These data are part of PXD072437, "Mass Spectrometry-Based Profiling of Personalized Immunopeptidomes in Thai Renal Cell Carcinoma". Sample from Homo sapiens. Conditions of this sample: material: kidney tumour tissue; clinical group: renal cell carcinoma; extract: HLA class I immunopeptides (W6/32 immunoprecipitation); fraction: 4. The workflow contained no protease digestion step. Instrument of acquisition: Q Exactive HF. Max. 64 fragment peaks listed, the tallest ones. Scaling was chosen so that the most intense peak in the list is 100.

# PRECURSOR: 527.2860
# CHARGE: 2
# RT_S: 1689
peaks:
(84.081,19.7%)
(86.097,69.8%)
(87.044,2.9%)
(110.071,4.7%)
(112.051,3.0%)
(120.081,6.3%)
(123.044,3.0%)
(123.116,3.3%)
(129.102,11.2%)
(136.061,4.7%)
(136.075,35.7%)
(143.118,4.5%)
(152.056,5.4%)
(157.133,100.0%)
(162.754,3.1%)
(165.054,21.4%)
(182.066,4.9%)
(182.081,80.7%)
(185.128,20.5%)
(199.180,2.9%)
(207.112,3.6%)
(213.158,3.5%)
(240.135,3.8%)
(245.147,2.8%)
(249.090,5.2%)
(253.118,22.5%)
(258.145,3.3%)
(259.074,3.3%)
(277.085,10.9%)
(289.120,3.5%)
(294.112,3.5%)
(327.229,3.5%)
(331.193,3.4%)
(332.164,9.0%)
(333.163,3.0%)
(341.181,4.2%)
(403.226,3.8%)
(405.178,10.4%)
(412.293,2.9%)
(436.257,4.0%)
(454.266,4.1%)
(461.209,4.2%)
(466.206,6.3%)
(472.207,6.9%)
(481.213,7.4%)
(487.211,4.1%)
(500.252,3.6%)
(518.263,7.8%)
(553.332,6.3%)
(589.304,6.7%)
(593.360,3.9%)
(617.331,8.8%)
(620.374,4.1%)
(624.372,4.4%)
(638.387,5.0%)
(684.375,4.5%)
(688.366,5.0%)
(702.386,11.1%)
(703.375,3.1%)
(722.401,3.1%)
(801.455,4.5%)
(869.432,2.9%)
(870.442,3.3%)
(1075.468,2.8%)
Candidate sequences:
  AIM(+15.99)EKLVAY (prob. 99%)
Modified residues: oxidation on M3; Chemical formula: C48H80N10O14S; Monoisotopic mass: 1052.5576 Da; Matched intensity: 71%; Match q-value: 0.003; Source protein: Aromatic-L-amino-acid decarboxylase (DDC, P20711); Measured neutral mass: 1052.557 Da; Order not fixed by the main ion series: A1-I2
Assignments: 84.081 is Imm-K-NH3, 86.097 is Imm-L/I, 136.075 is Imm-Y, 157.133 is a2+, 182.081 is y1+, 185.128 is b2+, 213.158 is int LV, 240.135 is int EK-H2O, 249.090 is int M(+15.99)E-CO, 253.118 is y2+, 258.145 is int EK, 259.074 is int M(+15.99)E-H2O, 277.085 is int M(+15.99)E, 332.164 is b3+, 405.178 is int M(+15.99)EK, 412.293 is int KLVA, 461.209 is b4+, 518.263 is int IM(+15.99)EK, 589.304 is b5+, 593.360 is y5+, 638.387 is b6-CH4SO+, 684.375 is b6-H2O+, 702.386 is b6+, 722.401 is y6+, 801.455 is b7+, 869.432 is y7+